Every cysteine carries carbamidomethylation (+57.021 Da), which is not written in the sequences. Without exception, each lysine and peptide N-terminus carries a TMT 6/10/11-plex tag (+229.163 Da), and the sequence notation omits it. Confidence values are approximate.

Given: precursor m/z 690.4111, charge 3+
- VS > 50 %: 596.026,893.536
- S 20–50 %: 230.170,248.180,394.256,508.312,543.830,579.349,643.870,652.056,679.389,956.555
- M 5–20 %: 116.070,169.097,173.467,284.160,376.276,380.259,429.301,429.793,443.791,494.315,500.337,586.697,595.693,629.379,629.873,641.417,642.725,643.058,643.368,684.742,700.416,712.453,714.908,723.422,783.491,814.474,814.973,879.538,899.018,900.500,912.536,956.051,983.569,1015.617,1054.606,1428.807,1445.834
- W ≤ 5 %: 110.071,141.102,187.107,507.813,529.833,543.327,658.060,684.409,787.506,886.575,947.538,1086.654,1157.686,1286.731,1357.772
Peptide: KAEVEAAEAAKPAP - firm, 99%
PTMs: only the fixed ones | Calculated monoisotopic mass: 2068.2137 Da | Precursor error: -1.1 ppm | Share of listed intensity explained: 58% | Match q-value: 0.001 | Taxon: Chaetomium thermophilum | Measured neutral mass: 2068.211 Da | Order not shown by the fragments: K1-E3
Matched peaks:
mz,ion
116.070,y1
187.107,y2
284.160,y3
641.417,y4
712.453,y5
783.491,y6
912.536,y7
983.569,y8
1054.606,y9
787.506,b3
394.256,b3++
886.575,b4
443.791,b4++
1015.617,b5
508.312,b5++
1086.654,b6
543.830,b6++
1157.686,b7
579.349,b7++
1286.731,b8
643.870,b8++
1357.772,b9
679.389,b9++
1428.807,b10
714.908,b10++
893.536,b11++
169.097,y2-H2O
684.409,p-H2O+++
429.301,int. AK
500.337,int. AAK
629.379,int. EAAK
230.170,tag ion
684.742,p-H2O+++ isotope

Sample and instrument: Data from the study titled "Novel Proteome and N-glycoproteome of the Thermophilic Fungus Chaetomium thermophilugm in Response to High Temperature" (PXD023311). This sample is of Thermochaetoides thermophila origin. Experimental condition: strain: CGMCC 3.17990; material: mycelium; medium: CCM medium; time: 3 days growth; temperature: 30, 50 and 55 °C mixed in one TMT set; fraction: 13. Cleavage enzyme: trypsin. Instrument = Q Exactive Plus; fragmentation = HCD.